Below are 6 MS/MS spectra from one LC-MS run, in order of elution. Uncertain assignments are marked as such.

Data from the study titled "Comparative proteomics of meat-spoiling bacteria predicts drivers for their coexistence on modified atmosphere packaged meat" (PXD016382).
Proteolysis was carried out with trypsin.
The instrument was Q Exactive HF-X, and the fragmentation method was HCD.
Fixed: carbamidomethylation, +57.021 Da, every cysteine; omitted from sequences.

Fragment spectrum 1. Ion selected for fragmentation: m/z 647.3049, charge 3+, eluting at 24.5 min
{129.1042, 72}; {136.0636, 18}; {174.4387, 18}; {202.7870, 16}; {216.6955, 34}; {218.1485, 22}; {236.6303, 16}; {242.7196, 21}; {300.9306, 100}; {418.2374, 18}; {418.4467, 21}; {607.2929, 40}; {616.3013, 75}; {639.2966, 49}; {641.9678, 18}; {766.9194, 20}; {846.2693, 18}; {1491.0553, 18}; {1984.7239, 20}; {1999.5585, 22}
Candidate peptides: no reliable match
Neutral mass: 1938.893 Da

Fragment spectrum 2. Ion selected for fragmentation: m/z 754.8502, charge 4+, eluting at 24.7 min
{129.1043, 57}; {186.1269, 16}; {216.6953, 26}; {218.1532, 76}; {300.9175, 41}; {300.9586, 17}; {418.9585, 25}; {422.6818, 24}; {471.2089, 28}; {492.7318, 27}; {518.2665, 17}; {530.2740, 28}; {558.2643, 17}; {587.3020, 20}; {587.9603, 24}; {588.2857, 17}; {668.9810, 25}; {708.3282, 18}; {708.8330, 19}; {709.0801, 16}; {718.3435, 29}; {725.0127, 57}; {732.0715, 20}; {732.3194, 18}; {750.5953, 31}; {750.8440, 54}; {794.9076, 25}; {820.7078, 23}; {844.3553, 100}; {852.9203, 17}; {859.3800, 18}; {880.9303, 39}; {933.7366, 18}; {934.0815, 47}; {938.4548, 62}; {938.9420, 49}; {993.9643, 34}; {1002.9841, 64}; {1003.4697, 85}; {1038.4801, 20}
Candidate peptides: not identified
Neutral mass: 3015.372 Da

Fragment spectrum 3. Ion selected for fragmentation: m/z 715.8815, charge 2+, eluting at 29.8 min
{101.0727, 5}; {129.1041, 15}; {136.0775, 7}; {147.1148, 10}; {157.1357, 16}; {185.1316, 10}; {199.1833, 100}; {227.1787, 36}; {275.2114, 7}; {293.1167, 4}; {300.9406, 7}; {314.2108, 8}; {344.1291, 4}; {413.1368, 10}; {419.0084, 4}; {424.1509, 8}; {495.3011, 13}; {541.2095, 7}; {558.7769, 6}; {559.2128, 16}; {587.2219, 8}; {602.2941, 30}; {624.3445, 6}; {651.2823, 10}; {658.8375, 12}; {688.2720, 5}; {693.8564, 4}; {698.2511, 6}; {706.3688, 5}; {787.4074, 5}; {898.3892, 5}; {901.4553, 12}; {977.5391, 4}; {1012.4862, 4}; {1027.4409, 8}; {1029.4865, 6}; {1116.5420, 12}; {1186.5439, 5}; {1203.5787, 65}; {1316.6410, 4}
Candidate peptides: unassigned
Neutral mass: 1429.748 Da

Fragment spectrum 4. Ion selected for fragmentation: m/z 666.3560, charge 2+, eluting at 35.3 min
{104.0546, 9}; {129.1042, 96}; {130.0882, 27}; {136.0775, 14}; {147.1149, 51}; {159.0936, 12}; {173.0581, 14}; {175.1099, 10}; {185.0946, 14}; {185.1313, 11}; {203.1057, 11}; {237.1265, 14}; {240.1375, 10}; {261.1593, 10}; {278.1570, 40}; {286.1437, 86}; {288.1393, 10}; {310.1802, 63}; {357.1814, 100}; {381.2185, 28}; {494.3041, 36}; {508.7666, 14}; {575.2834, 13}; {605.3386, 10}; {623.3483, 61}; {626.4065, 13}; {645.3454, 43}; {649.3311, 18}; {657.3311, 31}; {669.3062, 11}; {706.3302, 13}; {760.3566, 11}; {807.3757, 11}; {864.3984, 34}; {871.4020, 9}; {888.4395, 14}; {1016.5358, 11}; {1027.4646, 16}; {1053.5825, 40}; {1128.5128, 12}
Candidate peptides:
#1 EWKKDPASWGK, tentative, 45%
Neutral mass: 1330.697 Da
Peak identities:
* 130.0882 = y1-NH3
* 147.1149 = y1
* 159.0936 = imm W
* 288.1393 = a2
* 645.3454 = y6
* 657.3311 = p-H2O^2
* 760.3566 = y7
* 1016.5358 = y9

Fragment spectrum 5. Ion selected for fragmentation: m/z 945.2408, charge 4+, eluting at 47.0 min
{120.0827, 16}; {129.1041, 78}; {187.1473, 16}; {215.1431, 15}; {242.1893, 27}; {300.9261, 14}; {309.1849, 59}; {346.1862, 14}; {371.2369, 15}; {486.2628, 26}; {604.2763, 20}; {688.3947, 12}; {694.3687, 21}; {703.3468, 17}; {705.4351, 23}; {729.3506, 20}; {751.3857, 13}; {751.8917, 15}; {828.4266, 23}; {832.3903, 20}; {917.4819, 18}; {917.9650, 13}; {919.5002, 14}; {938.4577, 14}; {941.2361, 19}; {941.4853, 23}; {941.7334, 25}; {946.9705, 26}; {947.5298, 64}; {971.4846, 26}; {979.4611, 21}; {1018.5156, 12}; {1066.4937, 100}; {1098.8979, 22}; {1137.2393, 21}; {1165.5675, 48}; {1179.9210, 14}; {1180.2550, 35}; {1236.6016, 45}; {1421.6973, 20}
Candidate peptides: not identified
Neutral mass: 3776.934 Da

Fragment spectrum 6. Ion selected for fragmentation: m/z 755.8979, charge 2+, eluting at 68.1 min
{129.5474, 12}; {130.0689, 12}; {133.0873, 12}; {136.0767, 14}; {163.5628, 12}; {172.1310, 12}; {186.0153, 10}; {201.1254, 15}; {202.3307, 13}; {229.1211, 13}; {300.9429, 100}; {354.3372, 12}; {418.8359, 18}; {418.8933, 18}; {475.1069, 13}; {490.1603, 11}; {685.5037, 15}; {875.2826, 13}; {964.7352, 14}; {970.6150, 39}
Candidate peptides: no confident match
Neutral mass: 1509.781 Da